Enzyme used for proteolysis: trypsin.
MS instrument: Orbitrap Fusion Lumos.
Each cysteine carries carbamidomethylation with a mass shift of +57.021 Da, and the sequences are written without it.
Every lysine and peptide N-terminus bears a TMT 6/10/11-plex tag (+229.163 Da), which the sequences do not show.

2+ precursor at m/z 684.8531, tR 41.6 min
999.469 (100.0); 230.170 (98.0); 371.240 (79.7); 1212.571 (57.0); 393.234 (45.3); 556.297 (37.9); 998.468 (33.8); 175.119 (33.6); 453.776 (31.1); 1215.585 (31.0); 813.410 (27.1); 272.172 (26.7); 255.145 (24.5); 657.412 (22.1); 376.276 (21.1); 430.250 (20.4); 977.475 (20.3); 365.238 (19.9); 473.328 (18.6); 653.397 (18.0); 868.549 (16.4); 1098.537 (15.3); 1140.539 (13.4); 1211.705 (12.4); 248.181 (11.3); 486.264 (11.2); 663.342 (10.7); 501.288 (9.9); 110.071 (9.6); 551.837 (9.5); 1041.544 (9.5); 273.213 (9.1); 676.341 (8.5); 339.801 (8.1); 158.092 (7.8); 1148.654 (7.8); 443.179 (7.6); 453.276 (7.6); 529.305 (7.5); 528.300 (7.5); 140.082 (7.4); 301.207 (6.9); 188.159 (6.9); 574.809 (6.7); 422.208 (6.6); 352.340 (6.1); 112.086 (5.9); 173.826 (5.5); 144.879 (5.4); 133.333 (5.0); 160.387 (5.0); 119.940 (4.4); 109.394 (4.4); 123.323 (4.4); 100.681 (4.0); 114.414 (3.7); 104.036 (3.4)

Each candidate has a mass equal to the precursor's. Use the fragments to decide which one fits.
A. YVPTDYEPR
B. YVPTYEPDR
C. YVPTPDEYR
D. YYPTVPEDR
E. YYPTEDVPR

Answer: E
For the b and y ions, the match counts are 3 for A, 2 for B, 2 for C, 4 for D and 8 for E.

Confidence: 0.99
Identified fragments:
112.086,immonium R-NH3
158.092,y1-NH3
175.119,y1
230.170,whole tag
255.145,y2-NH3
272.172,y2
365.238,a1
371.240,y3
393.234,b1
443.179,internal PTED
486.264,y4
528.300,a2
556.297,b2
676.341,parent-NH3²⁺
813.410,y7
998.468,b6